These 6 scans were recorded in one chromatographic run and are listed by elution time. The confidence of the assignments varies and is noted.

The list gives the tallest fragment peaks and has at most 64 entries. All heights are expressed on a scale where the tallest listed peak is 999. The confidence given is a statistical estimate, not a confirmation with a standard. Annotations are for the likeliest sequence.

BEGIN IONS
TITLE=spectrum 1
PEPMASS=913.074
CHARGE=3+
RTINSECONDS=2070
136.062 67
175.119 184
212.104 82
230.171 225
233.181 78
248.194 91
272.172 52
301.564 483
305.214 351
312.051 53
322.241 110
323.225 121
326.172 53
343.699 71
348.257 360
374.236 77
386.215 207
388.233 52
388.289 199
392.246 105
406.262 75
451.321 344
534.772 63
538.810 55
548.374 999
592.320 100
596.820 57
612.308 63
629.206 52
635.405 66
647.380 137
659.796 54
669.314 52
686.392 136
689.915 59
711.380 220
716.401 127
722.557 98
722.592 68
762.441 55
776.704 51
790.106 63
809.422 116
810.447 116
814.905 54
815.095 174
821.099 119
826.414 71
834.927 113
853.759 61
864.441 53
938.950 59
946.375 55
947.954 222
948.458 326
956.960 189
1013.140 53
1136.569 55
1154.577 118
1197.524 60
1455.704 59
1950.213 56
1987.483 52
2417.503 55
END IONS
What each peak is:
ion	m/z
y1 +R	175.119
y3 +PN	386.215
y6 +PVE	711.380
y7 +V	810.447
y10 +SQE	1154.577
b1 +[TMTpro]-S	392.246
y10-H2O	1136.569
tag ion	305.214
Top hit: [TMTpro]-SRSS[Phospho]PSTDHY[Phospho]SQEVPVEPNR at M+1
Posterior probability: 15%
Lower-ranked matches: [TMTpro]-SRS[Phospho]SPSTDHY[Phospho]SQEVPVEPNR at M+1 (15%); [TMTpro]-SRS[Phospho]S[Phospho]PSTDHYSQEVPVEPNR at M+1 (10%); [TMTpro]-SRSSPS[Phospho]TDHY[Phospho]SQEVPVEPNR at M+1 (5%)

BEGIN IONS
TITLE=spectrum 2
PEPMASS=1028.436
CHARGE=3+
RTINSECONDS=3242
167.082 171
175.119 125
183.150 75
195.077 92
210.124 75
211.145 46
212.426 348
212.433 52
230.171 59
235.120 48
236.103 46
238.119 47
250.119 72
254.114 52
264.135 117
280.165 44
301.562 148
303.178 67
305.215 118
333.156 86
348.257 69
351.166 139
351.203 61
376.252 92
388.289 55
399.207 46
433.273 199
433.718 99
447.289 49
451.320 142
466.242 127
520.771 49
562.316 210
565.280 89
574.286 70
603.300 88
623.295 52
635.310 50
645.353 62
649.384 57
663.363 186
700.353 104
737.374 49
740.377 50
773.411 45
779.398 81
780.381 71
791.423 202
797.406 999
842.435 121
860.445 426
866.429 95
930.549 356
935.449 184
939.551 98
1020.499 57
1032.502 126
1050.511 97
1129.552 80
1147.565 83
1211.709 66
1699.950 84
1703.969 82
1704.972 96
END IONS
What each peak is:
ion	m/z
y1 +R	175.119
y2 +Q	303.178
y3 +Y	466.242
y4 +H	603.300
y5 +P	700.353
y6 +P	797.406
y6^2	399.207
b1 +[TMTpro]-Q	433.273
b2 +E	562.316
b3 +T	663.363
b4 +Q	791.423
y6-NH3	780.381
y7-H3PO4	866.429
y7-H3PO4^2	433.718
y9-H3PO4	1050.511
y10-H3PO4	1147.565
y10-H3PO4^2	574.286
b3-H2O	645.353
b4-H2O	773.411
b5-H3PO4	860.445
internal PL-CO	183.150
internal PL	211.145
internal PH	235.120
internal PPHYQ	623.295
tag ion	305.215
Top hit: [TMTpro]-QETQS[Phospho]PTM[Oxidation]SPLAS[Phospho]PPSS[Phospho]PPHYQR
Posterior probability: 55%
Lower-ranked matches: [TMTpro]-QETQS[Phospho]PTM[Oxidation]S[Phospho]PLASPPSS[Phospho]PPHYQR (30%); [TMTpro]-QETQS[Phospho]PT[Phospho]M[Oxidation]SPLASPPSS[Phospho]PPHYQR (5%); [TMTpro]-QETQSPTM[Oxidation]S[Phospho]PLAS[Phospho]PPSS[Phospho]PPHYQR (5%)

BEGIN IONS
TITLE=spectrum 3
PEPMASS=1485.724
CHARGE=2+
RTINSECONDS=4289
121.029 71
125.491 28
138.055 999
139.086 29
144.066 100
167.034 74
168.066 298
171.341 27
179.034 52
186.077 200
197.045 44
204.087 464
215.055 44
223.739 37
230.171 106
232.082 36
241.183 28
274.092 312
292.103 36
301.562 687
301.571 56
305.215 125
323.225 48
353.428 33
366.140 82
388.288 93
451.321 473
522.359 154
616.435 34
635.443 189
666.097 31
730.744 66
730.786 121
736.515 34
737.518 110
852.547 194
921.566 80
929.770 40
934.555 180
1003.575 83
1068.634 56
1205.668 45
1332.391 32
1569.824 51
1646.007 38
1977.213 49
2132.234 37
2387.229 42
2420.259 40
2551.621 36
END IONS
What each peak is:
ion	m/z
y1 +K[TMTpro]	451.321
y2 +A	522.359
y3 +L	635.443
y6 +PSD	934.555
y9 +PSS	1205.668
b1 +[TMTpro]-K[TMTpro]	737.518
b2 +D	852.547
y7-H2O	1003.575
b3-H3PO4	921.566
b4-H3PO4	1068.634
tag ion	305.215
Top hit: [TMTpro]-K[TMTpro]DS[Phospho]FSQESS[Phospho]PSSPSDLAK[TMTpro] at M+1
Posterior probability: 35%
Lower-ranked matches: [TMTpro]-K[TMTpro]DS[Phospho]FSQES[Phospho]SPSSPSDLAK[TMTpro] at M+1 (15%); [TMTpro]-K[TMTpro]DS[Phospho]FSQESSPSS[Phospho]PSDLAK[TMTpro] at M+1 (15%); [TMTpro]-K[TMTpro]DSFSQES[Phospho]S[Phospho]PSSPSDLAK[TMTpro] at M+1 (10%)

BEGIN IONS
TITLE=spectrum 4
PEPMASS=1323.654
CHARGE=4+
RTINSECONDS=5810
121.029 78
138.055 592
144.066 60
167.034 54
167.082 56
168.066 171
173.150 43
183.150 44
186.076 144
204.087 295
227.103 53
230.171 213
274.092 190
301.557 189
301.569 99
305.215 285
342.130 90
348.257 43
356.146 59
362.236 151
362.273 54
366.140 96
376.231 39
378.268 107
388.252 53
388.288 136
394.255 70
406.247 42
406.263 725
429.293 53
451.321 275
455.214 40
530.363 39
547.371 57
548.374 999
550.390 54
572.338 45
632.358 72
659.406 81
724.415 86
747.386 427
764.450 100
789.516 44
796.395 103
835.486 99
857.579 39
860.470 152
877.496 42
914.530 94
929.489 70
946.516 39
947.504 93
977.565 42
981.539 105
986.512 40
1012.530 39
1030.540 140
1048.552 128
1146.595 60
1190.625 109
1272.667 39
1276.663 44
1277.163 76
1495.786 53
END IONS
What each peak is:
ion	m/z
y1 +K[TMTpro]	451.321
y2 +P	548.374
y4 +SE	764.450
y5 +A	835.486
y8 +PEE	1190.625
b1 +[TMTpro]-T	406.263
b3 +PE	632.358
b4 +D	747.386
b5 +I	860.470
b6 +S	947.504
b7 +T	1048.552
b13^2	981.539
y2-H2O	530.363
y3-H2O	659.406
y6-H2O	946.516
y21-H3PO4^2	1276.663
b6-H2O	929.489
b7-H2O	1030.540
a1	378.268
internal PE	227.103
internal PED	342.130
internal EPE	356.146
internal PEDI	455.214
internal PPEGTK[TMTpro]	914.530
tag ion	305.215
y21-H3PO4^2 13C	1277.163
Top hit: [TMTpro]-TPEDISTPPEGTK[TMTpro]PC[Carbamidomethyl]LQT[Phospho]PVTSERGS[Phospho]PIVQEPEEASEPK[TMTpro] at M+1
Posterior probability: 55%
Lower-ranked matches: [TMTpro]-TPEDISTPPEGTK[TMTpro]PC[Carbamidomethyl]LQT[Phospho]PVTS[Phospho]ERGSPIVQEPEEASEPK[TMTpro] at M+1 (10%); [TMTpro]-TPEDISTPPEGTK[TMTpro]PC[Carbamidomethyl]LQT[Phospho]PVT[Phospho]SERGSPIVQEPEEASEPK[TMTpro] at M+1 (10%)

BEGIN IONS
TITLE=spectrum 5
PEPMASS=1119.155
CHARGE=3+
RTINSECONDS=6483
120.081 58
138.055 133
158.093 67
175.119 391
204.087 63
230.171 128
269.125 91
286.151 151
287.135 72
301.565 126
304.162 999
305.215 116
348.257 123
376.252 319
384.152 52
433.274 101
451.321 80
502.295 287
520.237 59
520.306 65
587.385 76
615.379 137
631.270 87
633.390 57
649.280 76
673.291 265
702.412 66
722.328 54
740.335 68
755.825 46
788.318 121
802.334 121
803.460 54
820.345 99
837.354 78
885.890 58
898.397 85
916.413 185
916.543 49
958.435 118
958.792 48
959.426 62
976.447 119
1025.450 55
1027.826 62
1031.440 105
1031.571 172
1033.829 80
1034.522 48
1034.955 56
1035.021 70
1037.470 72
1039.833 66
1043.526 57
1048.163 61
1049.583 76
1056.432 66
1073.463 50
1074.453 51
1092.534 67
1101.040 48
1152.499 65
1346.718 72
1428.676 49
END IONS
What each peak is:
ion	m/z
y1 +R	175.119
y2 +E	304.162
y4 +TD	520.237
y5 +E	649.280
y8 +GNR	976.447
b1 +[TMTpro]-A	376.252
b2 +G	433.274
b3 +S	520.306
b4 +I	633.390
y1-NH3	158.093
y2-H2O	286.151
y2-NH3	287.135
y5-H2O	631.270
y8-H2O	958.435
y8-NH3	959.426
y9-H2O	1073.463
y9-NH3	1074.453
b3-H2O	502.295
b4-H2O	615.379
b5-H3PO4	702.412
b6-H3PO4	803.460
b7-H3PO4	916.543
b8-H3PO4	1031.571
b11-H3PO4	1346.718
a1	348.257
imm(F)	120.081
tag ion	305.215
Top hit: [TMTpro]-AGSIS[Phospho]TLDSLDFARYS[Phospho]DDGNRETDER at M+1
Posterior probability: 20%
Lower-ranked matches: [TMTpro]-AGSIS[Phospho]TLDSLDFARY[Phospho]SDDGNRETDER at M+1 (20%); [TMTpro]-AGSISTLDS[Phospho]LDFARYS[Phospho]DDGNRETDER at M+1 (20%); [TMTpro]-AGSISTLDS[Phospho]LDFARY[Phospho]SDDGNRETDER at M+1 (15%)

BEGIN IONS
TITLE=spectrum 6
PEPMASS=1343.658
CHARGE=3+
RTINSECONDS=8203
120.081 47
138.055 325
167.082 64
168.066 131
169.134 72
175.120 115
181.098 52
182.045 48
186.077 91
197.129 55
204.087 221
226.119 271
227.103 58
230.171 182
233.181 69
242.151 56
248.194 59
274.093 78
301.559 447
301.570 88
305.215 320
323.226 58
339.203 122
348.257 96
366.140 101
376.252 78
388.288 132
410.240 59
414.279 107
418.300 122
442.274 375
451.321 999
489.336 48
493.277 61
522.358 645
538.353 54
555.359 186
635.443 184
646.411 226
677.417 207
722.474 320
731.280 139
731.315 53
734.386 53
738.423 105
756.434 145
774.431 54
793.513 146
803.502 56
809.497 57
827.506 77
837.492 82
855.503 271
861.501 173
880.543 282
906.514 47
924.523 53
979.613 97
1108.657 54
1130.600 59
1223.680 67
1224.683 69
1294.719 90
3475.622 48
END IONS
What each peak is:
ion	m/z
y1 +K[TMTpro]	451.321
y2 +A	522.358
y3 +L	635.443
y4 +S	722.474
y5 +A	793.513
y6 +S	880.543
y7 +V	979.613
y8 +E	1108.657
y9 +D	1223.680
y10 +A	1294.719
b1 +[TMTpro]-H	442.274
b2 +L	555.359
b4 +SN	756.434
b5 +V	855.503
b4-H2O	738.423
b5-H2O	837.492
b6-H2O	924.523
a1	414.279
a5	827.506
internal PQ	226.119
internal QL	242.151
internal PQL	339.203
internal PQLA	410.240
tag ion	305.215
y9 13C	1224.683
Top hit: [TMTpro]-HLSNVSSTGS[Phospho]IDM[Oxidation]VDS[Phospho]PQLATLADEVSASLAK[TMTpro] at M+1
Posterior probability: 30%
Lower-ranked matches: [TMTpro]-HLSNVSSTGSIDM[Oxidation]VDS[Phospho]PQLAT[Phospho]LADEVSASLAK[TMTpro] at M+1 (20%); [TMTpro]-HLSNVS[Phospho]STGSIDM[Oxidation]VDS[Phospho]PQLATLADEVSASLAK[TMTpro] at M+1 (10%); [TMTpro]-HLSNVSS[Phospho]TGSIDM[Oxidation]VDS[Phospho]PQLATLADEVSASLAK[TMTpro] at M+1 (10%)

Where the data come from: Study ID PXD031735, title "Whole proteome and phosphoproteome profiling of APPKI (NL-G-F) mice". The sample comes from Mus musculus. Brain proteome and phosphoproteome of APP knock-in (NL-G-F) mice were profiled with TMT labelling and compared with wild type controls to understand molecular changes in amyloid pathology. Cleavage enzyme: trypsin. The fragmentation method was HCD, and the measurements were made on Q Exactive HF.